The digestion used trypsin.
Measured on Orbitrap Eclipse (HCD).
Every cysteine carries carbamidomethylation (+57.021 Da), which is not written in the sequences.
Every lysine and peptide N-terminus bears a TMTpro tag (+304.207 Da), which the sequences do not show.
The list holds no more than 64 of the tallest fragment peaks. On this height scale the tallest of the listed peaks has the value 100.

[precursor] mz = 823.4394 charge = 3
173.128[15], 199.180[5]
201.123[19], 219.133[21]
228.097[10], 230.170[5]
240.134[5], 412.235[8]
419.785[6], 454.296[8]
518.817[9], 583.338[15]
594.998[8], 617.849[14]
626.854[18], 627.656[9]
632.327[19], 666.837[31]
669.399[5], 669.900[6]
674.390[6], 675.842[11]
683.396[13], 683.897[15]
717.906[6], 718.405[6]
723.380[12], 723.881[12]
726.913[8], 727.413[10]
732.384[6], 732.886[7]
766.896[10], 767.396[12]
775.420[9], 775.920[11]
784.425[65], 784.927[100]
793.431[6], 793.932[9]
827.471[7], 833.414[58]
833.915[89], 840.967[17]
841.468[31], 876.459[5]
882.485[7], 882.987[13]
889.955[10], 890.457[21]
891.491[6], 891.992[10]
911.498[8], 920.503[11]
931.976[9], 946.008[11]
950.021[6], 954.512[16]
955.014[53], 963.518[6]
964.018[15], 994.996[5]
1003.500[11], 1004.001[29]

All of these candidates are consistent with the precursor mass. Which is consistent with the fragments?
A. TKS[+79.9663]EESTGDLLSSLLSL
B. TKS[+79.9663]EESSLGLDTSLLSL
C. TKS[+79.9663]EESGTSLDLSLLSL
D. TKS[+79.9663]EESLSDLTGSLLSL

D, TKS[+79.9663]EESLSDLTGSLLSL. Matched b and y ions per candidate: 4 for A, 4 for B, 4 for C and 7 for D.

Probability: 0.85
Next best: T[+79.9663]KSEESLSDLTGSLLSL [0.15]
Ion assignments (first sequence): 201.123 = y2-H2O, 219.133 = y2, 419.785 = b2^2, 454.296 = b3-H3PO4^2, 518.817 = b4-H3PO4^2, 583.338 = b5-H3PO4^2, 626.854 = b6-H3PO4^2, 632.327 = b5^2, 666.837 = b6-H2O^2, 675.842 = b6^2, 683.396 = b7-H3PO4^2, 683.897 = b7-H3PO4^2 M+1, 723.380 = b7-H2O^2, 723.881 = b7-H2O^2 M+1, 726.913 = b8-H3PO4^2, 727.413 = b8-H3PO4^2 M+1, 732.384 = b7^2, 732.886 = b7^2 M+1, 766.896 = b8-H2O^2, 767.396 = b8-H2O^2 M+1, 784.425 = b9-H3PO4^2, 784.927 = b9-H3PO4^2 M+1, 833.414 = b9^2, 833.915 = b9^2 M+1, 840.967 = b10-H3PO4^2, 841.468 = b10-H3PO4^2 M+1, 889.955 = b10^2, 890.457 = b10^2 M+1, 891.491 = b11-H3PO4^2, 891.992 = b11-H3PO4^2 M+1, 963.518 = b13-H3PO4^2, 1003.500 = b13-H2O^2, 1004.001 = b13-NH3^2